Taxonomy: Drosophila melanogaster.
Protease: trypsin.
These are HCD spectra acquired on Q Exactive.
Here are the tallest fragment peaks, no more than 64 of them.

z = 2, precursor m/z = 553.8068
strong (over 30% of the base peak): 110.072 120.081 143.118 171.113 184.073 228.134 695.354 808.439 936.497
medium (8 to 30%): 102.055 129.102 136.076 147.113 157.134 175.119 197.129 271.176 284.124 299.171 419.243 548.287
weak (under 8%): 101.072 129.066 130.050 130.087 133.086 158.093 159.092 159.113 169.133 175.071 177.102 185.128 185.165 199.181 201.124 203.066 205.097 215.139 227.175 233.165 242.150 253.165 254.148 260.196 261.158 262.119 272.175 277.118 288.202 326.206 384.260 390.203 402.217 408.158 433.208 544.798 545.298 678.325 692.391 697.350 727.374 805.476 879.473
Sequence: GIGAIFEMLR, probability 99%
Mods: none
Elemental formula: C50H83N13O13S
Error: +3.3 ppm
Explained intensity: 64%
Protein's organism: Drosophila melanogaster
Precursor neutral mass: 1105.599 Da
Matched peaks:
- y1, 175.12
- y2, 288.20
- y3, 419.24
- y4, 548.29
- y5, 695.35
- y6, 808.44
- y7, 879.47
- y8, 936.50
- b2, 171.11
- b3, 228.13
- b4, 299.17
- y1-NH3, 158.09
- y2-NH3, 271.18
- y3-NH3, 402.22
- y5-NH3, 678.33
- a2, 143.12
- parent-H2O(2+), 544.80
- int. GA-CO, 101.07
- int. GA, 129.07
- int. AI-CO, 157.13
- int. AI, 185.13
- int. IF-CO, 233.17
- int. IGA, 242.15
- int. IF, 261.16
- int. FE, 277.12
- int. IFE, 390.20
- int. FEM, 408.16
- E immonium, 102.06
- F immonium, 120.08
- parent-H2O(2+) 13C, 545.30